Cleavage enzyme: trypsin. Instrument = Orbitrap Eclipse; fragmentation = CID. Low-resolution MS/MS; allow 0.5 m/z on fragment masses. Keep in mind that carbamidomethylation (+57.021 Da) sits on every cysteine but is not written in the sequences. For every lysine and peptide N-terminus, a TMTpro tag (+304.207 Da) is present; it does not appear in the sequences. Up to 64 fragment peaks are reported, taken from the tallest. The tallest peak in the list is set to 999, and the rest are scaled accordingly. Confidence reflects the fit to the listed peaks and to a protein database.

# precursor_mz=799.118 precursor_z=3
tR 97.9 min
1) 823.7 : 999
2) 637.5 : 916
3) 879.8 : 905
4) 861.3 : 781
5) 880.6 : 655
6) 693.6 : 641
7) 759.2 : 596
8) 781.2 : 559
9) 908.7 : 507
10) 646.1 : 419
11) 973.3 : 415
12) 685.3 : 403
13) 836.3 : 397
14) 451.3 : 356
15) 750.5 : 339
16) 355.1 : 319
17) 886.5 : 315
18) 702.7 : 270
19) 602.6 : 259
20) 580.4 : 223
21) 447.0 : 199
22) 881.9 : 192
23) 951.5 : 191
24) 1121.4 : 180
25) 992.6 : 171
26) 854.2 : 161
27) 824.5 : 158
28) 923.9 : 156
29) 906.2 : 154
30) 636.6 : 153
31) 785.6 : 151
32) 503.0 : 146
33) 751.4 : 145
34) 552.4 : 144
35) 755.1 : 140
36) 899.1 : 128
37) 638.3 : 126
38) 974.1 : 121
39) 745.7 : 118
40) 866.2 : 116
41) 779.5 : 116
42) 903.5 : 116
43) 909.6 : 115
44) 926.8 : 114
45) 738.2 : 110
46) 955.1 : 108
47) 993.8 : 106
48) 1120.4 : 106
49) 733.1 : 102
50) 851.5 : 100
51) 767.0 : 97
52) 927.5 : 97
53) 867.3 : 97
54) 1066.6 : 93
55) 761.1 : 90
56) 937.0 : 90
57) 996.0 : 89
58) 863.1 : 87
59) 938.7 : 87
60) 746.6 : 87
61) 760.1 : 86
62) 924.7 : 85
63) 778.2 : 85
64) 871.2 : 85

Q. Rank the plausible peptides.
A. QVEELYHSLLELGEK
ID confidence: 0.99

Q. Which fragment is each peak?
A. b11^2+ 823.7; y3 637.5; b12^2+ or y5 879.8; b9-18^2+ 693.6; b10^2+ 759.2; b13^2+ 908.7; b8^2+ 646.1; b14^2+ 973.3; y1 451.3; y4 750.5; b5-17 886.5; b9^2+ 702.7; b7^2+ 602.6; y2 580.4; y6 992.6; y4 13C 751.4; y3 13C 638.3; b5 903.5; y6 13C 993.8; b6 1066.6

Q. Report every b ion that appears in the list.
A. b5, b6, b7, b8, b9, b10, b11, b13 and b14.

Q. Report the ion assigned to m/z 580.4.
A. m/z 580.4 is y2: the last 2 residues (EK), charge 1+.